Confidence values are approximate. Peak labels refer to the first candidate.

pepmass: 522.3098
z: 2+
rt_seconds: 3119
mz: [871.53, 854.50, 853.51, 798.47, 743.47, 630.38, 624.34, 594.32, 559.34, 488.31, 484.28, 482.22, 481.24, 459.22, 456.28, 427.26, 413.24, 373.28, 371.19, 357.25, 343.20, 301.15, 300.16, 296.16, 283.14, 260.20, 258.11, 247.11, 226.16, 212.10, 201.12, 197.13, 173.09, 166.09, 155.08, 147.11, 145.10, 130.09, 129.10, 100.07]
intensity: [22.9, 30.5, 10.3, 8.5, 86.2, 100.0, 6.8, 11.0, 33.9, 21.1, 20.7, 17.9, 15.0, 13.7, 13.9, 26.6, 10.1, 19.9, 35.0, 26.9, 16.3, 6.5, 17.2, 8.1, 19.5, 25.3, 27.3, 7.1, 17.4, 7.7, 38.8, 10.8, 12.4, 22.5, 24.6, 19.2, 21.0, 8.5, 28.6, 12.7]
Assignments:
| m/z | ion |
|---|---|
| 630.38 | y6 |
| 743.47 | y7 |
| 371.19 | int. LAAD |
| 559.34 | y5 |
| 854.50 | y8-17 |
| 129.10 | y1-18 |
| 258.11 | int. AAD |
| 427.26 | y8-18^2+ |
| 260.20 | y2 |
| 155.08 | b2-18 |
| 871.53 | y8 |
| 488.31 | y4 |
| 145.10 | a2 |
| 373.28 | y3 |
| 283.14 | b3-18 |
| 147.11 | y1 |
| 300.16 | int. ADL |
| 343.20 | int. TQL |
| 173.09 | b2 |
| 853.51 | y8-18 |
| 413.24 | int. ADLL |
| 130.09 | y1-17 |
| 301.15 | b3 |
Best match: ATQLAADLLK
Certainty: 99%
Runners-up: none found
Formula: C46H82N12O15; Theoretical neutral mass: 1042.6023 Da; Error: +2.7 ppm; Explained intensity: 71%; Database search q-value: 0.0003; Protein's organism: Homo sapiens; Neutral mass: 1042.605 Da; Order taken from the database: A1-T2

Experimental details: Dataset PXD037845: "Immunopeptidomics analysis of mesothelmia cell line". Biological source: Homo sapiens. These are peptides measured without any protease digest. Instrument for these spectra: Orbitrap Fusion.